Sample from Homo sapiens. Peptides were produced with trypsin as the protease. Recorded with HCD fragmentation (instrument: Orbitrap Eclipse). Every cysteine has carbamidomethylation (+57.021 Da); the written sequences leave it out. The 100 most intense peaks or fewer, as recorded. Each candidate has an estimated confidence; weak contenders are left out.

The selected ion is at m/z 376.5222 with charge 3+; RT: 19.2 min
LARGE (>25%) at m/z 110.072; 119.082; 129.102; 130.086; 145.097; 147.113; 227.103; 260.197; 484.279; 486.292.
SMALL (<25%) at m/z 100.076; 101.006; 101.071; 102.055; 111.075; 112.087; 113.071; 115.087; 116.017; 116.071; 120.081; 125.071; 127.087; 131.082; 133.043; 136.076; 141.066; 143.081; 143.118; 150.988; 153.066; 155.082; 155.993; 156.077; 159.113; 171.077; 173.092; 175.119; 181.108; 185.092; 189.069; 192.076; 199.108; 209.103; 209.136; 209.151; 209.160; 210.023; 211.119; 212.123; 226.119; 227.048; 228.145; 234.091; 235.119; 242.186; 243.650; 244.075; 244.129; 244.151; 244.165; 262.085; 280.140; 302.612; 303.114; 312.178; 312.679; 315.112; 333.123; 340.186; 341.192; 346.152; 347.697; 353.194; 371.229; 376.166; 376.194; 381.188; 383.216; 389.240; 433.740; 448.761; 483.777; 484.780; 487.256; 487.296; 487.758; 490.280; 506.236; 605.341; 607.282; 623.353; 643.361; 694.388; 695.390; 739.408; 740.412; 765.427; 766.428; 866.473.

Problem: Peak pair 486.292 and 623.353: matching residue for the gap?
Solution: Delta = 137.061; match: histidine (H) (residue mass 137.059).

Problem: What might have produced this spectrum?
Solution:
1. TCTAAHPELK [99%]

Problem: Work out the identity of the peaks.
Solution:
110.072	imm(H)
486.292	y4
129.102	y1-H2O
260.197	y2
147.113	y1
130.086	y1-NH3
340.186	int PEL
694.388	y6
243.650	y4++
234.091	a2
487.296	y4 isotope
262.085	b2
133.043	imm(C(cam))
381.188	int TAAH
280.140	int AAH
312.178	y5++
765.427	y7
383.216	y7++
371.229	y3-H2O
623.353	y5
605.341	y5-H2O
433.740	y8++
333.123	int CTA
242.186	y2-H2O
315.112	int CTA-H2O
341.192	int PEL isotope
347.697	y6++
102.055	imm(E)
111.075	imm(H) isotope
244.075	b2-H2O
766.428	y7 isotope
695.390	y6 isotope
312.679	y5++ isotope
866.473	y8
244.129	int TAA
389.240	y3
226.119	int TAA-H2O
244.151	y4++ isotope

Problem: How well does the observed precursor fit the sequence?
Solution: The m/z should be 376.5220 in theory, so the error is +0.6 ppm.